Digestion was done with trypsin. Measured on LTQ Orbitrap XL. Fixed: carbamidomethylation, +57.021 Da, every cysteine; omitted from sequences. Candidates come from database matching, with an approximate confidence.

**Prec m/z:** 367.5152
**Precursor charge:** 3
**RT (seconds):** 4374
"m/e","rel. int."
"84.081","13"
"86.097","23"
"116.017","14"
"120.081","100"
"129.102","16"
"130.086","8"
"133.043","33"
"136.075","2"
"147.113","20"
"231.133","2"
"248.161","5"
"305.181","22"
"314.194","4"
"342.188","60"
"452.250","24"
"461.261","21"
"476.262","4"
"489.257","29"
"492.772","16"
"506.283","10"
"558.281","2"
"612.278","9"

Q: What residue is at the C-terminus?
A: K = lysine.

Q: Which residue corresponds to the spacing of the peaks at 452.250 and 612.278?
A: The separation is 160.028, consistent with cysteine (C) with carbamidomethylation at residue mass 160.031.

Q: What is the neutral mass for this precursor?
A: The calculation (m/z − 1.00728) × 3 returns 1099.524 Da.

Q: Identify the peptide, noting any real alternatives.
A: RAGGFCFGTK
Confidence in the match: confident, 99%

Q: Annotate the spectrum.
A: 147.113 (y1) | 248.161 (y2) | 305.181 (y3) | 452.250 (y4) | 612.278 (y5) | 342.188 (b4) | 489.257 (b5) | 129.102 (y1-H2O) | 130.086 (y1-NH3) | 231.133 (y2-NH3) | 314.194 (a4) | 461.261 (a5) | 84.081 (imm(K-NH3)) | 120.081 (imm(F)) | 133.043 (imm(C(cam)))

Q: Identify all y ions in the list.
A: y1, y2, y3, y4 and y5.

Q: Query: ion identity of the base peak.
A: m/z 120.081, ion imm(F), the immonium ion of phenylalanine.